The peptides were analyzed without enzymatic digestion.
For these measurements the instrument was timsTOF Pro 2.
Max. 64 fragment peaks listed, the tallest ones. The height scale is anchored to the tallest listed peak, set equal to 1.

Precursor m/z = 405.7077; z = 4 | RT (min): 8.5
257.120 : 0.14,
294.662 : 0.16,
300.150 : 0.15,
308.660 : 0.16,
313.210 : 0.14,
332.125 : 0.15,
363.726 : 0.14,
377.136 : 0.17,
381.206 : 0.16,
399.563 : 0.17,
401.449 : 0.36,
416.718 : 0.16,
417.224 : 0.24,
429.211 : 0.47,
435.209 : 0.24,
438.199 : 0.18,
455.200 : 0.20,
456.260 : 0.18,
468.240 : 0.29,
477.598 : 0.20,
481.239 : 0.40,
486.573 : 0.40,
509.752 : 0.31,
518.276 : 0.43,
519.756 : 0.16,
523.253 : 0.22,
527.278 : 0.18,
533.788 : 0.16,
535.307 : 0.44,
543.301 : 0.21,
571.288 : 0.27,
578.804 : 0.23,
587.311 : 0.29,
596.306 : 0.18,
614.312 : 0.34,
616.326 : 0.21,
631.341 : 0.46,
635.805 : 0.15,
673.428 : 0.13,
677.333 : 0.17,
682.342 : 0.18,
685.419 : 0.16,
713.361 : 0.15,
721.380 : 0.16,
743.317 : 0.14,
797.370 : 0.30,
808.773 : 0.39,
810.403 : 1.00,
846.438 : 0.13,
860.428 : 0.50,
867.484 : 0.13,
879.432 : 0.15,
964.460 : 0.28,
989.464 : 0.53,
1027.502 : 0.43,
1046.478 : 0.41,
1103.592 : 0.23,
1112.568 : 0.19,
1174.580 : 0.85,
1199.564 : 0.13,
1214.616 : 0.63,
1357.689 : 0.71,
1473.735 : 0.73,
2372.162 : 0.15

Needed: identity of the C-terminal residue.
Glutamine, Q.

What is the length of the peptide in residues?
Peptide length = 14 residues.

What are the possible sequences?
RRSESPFEGKNGKQ
ID confidence: 98%

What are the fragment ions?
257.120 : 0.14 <n/a>,
294.662 : 0.16 <n/a>,
300.150 : 0.15 <b(5)-NH3²⁺>,
308.660 : 0.16 <b(5)²⁺>,
313.210 : 0.14 <b(2)>,
332.125 : 0.15 <n/a>,
363.726 : 0.14 <n/a>,
377.136 : 0.17 <n/a>,
381.206 : 0.16 <n/a>,
399.563 : 0.17 <n/a>,
401.449 : 0.36 <precursor-NH3⁴⁺>,
416.718 : 0.16 <n/a>,
417.224 : 0.24 <n/a>,
429.211 : 0.47 <y(4)-NH3>,
435.209 : 0.24 <n/a>,
438.199 : 0.18 <n/a>,
455.200 : 0.20 <n/a>,
456.260 : 0.18 <n/a>,
468.240 : 0.29 <n/a>,
477.598 : 0.20 <n/a>,
481.239 : 0.40 <n/a>,
486.573 : 0.40 <n/a>,
509.752 : 0.31 <n/a>,
518.276 : 0.43 <n/a>,
519.756 : 0.16 <n/a>,
523.253 : 0.22 <n/a>,
527.278 : 0.18 <n/a>,
533.788 : 0.16 <n/a>,
535.307 : 0.44 <n/a>,
543.301 : 0.21 <n/a>,
571.288 : 0.27 <n/a>,
578.804 : 0.23 <b(10)-H2O²⁺>,
587.311 : 0.29 <n/a>,
596.306 : 0.18 <n/a>,
614.312 : 0.34 <y(6)-NH3>,
616.326 : 0.21 <b(5)>,
631.341 : 0.46 <y(6)>,
635.805 : 0.15 <b(11)-H2O²⁺>,
673.428 : 0.13 <n/a>,
677.333 : 0.17 <n/a>,
682.342 : 0.18 <n/a>,
685.419 : 0.16 <n/a>,
713.361 : 0.15 <b(6)>,
721.380 : 0.16 <n/a>,
743.317 : 0.14 <n/a>,
797.370 : 0.30 <n/a>,
808.773 : 0.39 <n/a>,
810.403 : 1.00 <precursor²⁺>,
846.438 : 0.13 <n/a>,
860.428 : 0.50 <b(7)>,
867.484 : 0.13 <n/a>,
879.432 : 0.15 <n/a>,
964.460 : 0.28 <n/a>,
989.464 : 0.53 <b(8)>,
1027.502 : 0.43 <n/a>,
1046.478 : 0.41 <b(9)>,
1103.592 : 0.23 <n/a>,
1112.568 : 0.19 <n/a>,
1174.580 : 0.85 <b(10)>,
1199.564 : 0.13 <n/a>,
1214.616 : 0.63 <n/a>,
1357.689 : 0.71 <n/a>,
1473.735 : 0.73 <b(13)>,
2372.162 : 0.15 <n/a>

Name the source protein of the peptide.
Microtubule-associated protein 1B (Map1b, P15205), residues 1416 to 1429.

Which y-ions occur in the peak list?
y6.

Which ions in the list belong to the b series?
b2, b5, b6, b7, b8, b9, b10 and b13.

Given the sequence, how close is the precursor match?
Calculated m/z 405.7117 implies an error of -9.8 ppm.